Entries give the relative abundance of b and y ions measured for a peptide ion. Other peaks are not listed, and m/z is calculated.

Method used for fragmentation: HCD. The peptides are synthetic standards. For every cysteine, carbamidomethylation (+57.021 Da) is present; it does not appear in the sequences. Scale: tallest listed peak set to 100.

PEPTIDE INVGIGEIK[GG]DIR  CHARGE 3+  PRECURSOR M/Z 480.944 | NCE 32
#1 [175.119, 15] [y1+]
#2 [228.134, 59] [b2+]
#3 [288.203, 92] [y2+]
#4 [323.188, 4] [y4++]
#5 [327.203, 5] [b3+]
#6 [379.730, 13] [y5++]
#7 [384.224, 7] [b4+]
#8 [403.230, 27] [y3+]
#9 [444.251, 6] [y6++]
#10 [472.762, 14] [y7++]
#11 [529.304, 10] [y8++]
#12 [554.330, 1] [b6+]
#13 [557.814, 13] [y9++]
#14 [607.349, 8] [y10++]
#15 [645.368, 55] [y4+]
#16 [683.372, 2] [b7+]
#17 [758.452, 34] [y5+]
#18 [887.495, 19] [y6+]
#19 [944.516, 100] [y7+]
#20 [1057.600, 10] [y8+]
#21 [1114.621, 43] [y9+]

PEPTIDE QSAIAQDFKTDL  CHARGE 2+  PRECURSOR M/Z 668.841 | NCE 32
#1 [132.102, 12] [y1+]
#2 [216.098, 63] [b2+]
#3 [247.129, 14] [y2+]
#4 [287.135, 79] [b3+]
#5 [348.177, 9] [y3+]
#6 [400.219, 13] [b4+]
#7 [433.716, 2] [y7++]
#8 [471.256, 6] [b5+]
#9 [476.271, 55] [y4+]
#10 [599.315, 2] [b6+]
#11 [603.293, 18] [b11++]
#12 [623.340, 49] [y5+]
#13 [714.342, 3] [b7+]
#14 [738.367, 44] [y6+]
#15 [861.410, 4] [b8+]
#16 [866.425, 26] [y7+]
#17 [937.463, 100] [y8+]
#18 [1050.547, 23] [y9+]
#19 [1121.584, 23] [y10+]
#20 [1208.616, 10] [y11+]

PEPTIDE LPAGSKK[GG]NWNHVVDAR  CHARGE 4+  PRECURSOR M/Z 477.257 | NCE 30
#1 [175.119, 6] [y1+]
#2 [211.144, 6] [b2+]
#3 [246.156, 100] [y2+]
#4 [280.164, 3] [y5++]
#5 [348.693, 7] [y6++]
#6 [361.183, 11] [y3+]
#7 [449.902, 2] [b11+++]
#8 [460.251, 46] [y4+]
#9 [498.754, 3] [y8++]
#10 [523.274, 6] [y12+++]
#11 [542.282, 18] [y13+++]
#12 [555.776, 9] [y9++]
#13 [559.320, 25] [y5+]
#14 [565.961, 73] [y14+++]
#15 [598.312, 57] [y15+++]
#16 [674.349, 5] [b11++]
#17 [676.845, 9] [y10++]
#18 [696.379, 11] [y6+]
#19 [784.408, 5] [y12++]
#20 [810.422, 3] [y7+]
#21 [812.919, 14] [y13++]
#22 [848.437, 12] [y14++]